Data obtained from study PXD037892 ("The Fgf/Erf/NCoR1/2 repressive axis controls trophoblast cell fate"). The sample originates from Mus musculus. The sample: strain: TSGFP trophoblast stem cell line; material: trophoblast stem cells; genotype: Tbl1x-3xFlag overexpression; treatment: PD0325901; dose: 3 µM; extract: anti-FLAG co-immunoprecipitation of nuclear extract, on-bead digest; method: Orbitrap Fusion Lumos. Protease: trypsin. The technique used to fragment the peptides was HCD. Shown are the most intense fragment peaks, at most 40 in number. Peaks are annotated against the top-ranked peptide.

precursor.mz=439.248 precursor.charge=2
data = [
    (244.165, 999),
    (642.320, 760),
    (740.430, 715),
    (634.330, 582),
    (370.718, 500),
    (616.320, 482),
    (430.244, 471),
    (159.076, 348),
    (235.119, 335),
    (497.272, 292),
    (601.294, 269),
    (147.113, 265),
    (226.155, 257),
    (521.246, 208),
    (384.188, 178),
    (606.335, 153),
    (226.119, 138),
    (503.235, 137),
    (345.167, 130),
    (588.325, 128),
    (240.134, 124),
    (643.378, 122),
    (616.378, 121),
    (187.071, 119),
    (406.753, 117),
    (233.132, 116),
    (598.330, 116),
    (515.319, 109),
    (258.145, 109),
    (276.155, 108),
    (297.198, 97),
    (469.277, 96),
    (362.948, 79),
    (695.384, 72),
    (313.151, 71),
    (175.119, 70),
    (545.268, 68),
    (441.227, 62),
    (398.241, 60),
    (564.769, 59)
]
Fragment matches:
y1: 147.113
internal SA: 159.076
internal PQ: 226.119
y2-H2O: 226.155
b2: 235.119
y2: 244.165
internal PQS: 313.151
b3-H2O: 345.167
y7++: 370.718
internal PQSA: 384.188
p-H2O++: 430.244
internal PQSAL: 497.272
b5-H2O: 503.235
y5: 515.319
b5: 521.246
a6: 606.335
b6-H2O: 616.320
b6: 634.330
y6: 643.378
y7: 740.430
Best hit: HPQSALPK (99%)
Modified residues: none
Chemical formula: C39H64N12O11
Theoretical neutral mass: 876.4818 Da
Cleavages seen: 6 of 7
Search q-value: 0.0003
Observed mass: 876.481 Da
Specificity: one end was not made by the enzyme